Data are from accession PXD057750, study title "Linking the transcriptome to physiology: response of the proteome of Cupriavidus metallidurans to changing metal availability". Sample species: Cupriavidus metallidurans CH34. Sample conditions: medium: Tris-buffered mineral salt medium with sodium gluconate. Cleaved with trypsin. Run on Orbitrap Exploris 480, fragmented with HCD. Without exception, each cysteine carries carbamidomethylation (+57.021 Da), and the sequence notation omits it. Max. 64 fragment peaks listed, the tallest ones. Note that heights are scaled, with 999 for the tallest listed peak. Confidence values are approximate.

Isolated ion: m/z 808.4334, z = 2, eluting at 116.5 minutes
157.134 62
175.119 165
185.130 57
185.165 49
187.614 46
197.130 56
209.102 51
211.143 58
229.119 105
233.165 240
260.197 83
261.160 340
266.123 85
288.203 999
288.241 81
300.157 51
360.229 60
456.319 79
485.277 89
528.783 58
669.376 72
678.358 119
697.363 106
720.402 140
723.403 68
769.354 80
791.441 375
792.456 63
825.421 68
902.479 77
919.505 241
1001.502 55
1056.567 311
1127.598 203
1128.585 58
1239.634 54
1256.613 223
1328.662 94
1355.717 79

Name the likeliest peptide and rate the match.
FLVEAHQAGIFDIR (confident)

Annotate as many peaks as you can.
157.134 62 none
175.119 165 y1
185.130 57 none
185.165 49 none
187.614 46 none
197.130 56 none
209.102 51 internal AH
211.143 58 none
229.119 105 internal VE
233.165 240 a2
260.197 83 none
261.160 340 b2
266.123 85 internal HQ
288.203 999 y2
288.241 81 none
300.157 51 internal VEA
360.229 60 b3
456.319 79 none
485.277 89 none
528.783 58 y9²⁺
669.376 72 a6
678.358 119 y12²⁺
697.363 106 b6
720.402 140 y6
723.403 68 none
769.354 80 none
791.441 375 y7
792.456 63 none
825.421 68 b7
902.479 77 y8-NH3
919.505 241 y8
1001.502 55 none
1056.567 311 y9
1127.598 203 y10
1128.585 58 none
1239.634 54 none
1256.613 223 none
1328.662 94 b12
1355.717 79 y12